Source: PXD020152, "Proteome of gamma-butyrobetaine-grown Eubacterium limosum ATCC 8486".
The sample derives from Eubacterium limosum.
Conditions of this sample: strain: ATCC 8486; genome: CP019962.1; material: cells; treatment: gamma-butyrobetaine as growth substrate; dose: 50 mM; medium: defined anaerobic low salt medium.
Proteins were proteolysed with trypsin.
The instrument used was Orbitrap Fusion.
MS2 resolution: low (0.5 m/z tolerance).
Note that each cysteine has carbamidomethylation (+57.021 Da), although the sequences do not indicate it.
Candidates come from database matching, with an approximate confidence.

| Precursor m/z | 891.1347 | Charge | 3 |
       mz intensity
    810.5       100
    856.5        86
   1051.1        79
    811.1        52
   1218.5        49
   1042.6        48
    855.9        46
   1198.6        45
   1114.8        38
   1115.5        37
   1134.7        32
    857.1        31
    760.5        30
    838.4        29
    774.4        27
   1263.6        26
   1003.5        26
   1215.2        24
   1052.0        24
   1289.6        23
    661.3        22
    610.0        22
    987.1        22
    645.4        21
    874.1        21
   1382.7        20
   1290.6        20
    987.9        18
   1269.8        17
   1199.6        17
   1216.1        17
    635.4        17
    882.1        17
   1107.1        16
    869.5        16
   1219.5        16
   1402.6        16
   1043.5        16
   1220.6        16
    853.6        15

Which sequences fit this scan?
LESLKQEQEIALASQNDIKEQEK, probability 0.99

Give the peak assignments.
635.4 b11(2+); 645.4 y11(2+); 661.3 y5; 774.4 y6; 810.5 y21(3+) or b7-H2O; 853.6 y22(3+); 987.1 y17(2+); 1003.5 y8; 1051.1 y18(2+); 1114.8 y19(2+); 1134.7 b20(2+); 1198.6 b10 or b21(2+); 1215.2 y21(2+); 1218.5 y10; 1219.5 y10 iso1; 1263.6 b22(2+); 1269.8 b11; 1289.6 y11; 1290.6 y11 iso1; 1382.7 b12; 1402.6 y12

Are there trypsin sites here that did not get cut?
Missed sites: 2, after K5 and K19.

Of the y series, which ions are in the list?
y5, y6, y8, y10, y11, y12, y17, y18, y19, y21 and y22.

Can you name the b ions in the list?
b11, b12, b20 and b22.